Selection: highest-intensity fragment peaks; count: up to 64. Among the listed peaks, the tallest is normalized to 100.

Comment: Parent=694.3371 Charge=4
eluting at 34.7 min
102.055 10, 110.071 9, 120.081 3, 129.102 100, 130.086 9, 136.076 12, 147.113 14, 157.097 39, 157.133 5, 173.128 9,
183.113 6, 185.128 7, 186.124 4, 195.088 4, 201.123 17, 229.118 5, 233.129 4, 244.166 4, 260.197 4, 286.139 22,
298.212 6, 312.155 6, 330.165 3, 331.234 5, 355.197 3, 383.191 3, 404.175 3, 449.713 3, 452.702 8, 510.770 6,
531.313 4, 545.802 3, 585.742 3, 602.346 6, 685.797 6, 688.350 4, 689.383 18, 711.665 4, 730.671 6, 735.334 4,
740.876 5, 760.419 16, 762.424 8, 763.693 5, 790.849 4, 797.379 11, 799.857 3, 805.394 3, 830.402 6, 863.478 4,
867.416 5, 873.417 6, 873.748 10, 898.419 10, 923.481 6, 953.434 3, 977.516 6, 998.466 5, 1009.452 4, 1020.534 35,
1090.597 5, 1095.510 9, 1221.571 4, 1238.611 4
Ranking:
- GVEVTVGHEQEEGGKW[Dioxidation]PYAGTAEAIK (90%)
Theoretical neutral mass: 2773.3195 Da; Precursor mass error: -0.1 ppm; Bonds covered: 18 of 25; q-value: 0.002; Organism: Homo sapiens; Measured neutral mass: 2773.319 Da
What each peak is: 147.113 = y1, 260.197 = y2, 331.234 = y3, 531.313 = y5, 689.383 = y7, 760.419 = y8, 923.481 = y9, 1020.534 = y10, 510.770 = y10++, 1238.611 = y11, 740.876 = y14++, 805.394 = y15++, 998.466 = y18++, 711.665 = y19+++, 1095.510 = y20++, 730.671 = y20+++, 763.693 = y21+++, 797.379 = y22+++, 830.402 = y23+++, 873.417 = y24+++, 157.097 = b2, 286.139 = b3, 130.086 = y1-NH3, 1221.571 = y11-NH3, 129.102 = a2, 157.133 = internal AI-CO, 173.128 = internal VT-CO, 183.113 = internal VT-H2O, 185.128 = internal AI, 186.124 = internal GK, 195.088 = internal GH, 201.123 = internal VT, 229.118 = internal VE, 312.155 = internal EVT-H2O, 330.165 = internal EVT, 102.055 = immonium E, 110.071 = immonium H, 136.076 = immonium Y, 873.748 = y24+++ iso1

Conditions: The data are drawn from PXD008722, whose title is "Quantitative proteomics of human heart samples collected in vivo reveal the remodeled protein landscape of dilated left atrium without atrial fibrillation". Sample species: Homo sapiens. Sample details: material: right atrium biopsy; clinical group: mitral valve regurgitation; fraction: 5. Digestion: trypsin. The peptide ions were fragmented by HCD; the mass spectrometer was Q Exactive.